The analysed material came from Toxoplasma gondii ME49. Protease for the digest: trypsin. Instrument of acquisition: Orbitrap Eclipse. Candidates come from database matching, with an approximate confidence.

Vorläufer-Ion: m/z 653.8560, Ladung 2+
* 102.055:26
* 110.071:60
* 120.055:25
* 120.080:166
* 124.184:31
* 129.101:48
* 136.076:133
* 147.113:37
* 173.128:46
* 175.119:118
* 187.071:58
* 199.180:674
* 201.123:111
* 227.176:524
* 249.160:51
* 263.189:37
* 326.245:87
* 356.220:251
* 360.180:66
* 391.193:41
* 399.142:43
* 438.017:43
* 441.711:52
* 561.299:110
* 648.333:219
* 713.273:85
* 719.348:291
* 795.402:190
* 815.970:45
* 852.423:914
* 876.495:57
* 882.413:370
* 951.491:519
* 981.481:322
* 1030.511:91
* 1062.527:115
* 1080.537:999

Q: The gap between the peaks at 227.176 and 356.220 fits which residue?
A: gap=129.044; residue=glutamate (E); residue mass=129.043

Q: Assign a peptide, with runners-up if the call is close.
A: LIEVGFSGLSER (0.99)

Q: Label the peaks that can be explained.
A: 102.055 (immonium E) | 120.080 (immonium F) | 173.128 (int. LS-CO) | 175.119 (y1) | 199.180 (a2) | 201.123 (int. LS) | 227.176 (b2) | 356.220 (b3) | 391.193 (y3) | 561.299 (y5) | 648.333 (y6) | 795.402 (y7) | 852.423 (y8) | 951.491 (y9) | 1062.527 (y10-H2O) | 1080.537 (y10)

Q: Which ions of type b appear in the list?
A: b2 and b3.

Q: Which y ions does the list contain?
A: y1, y3, y5, y6, y7, y8, y9 and y10.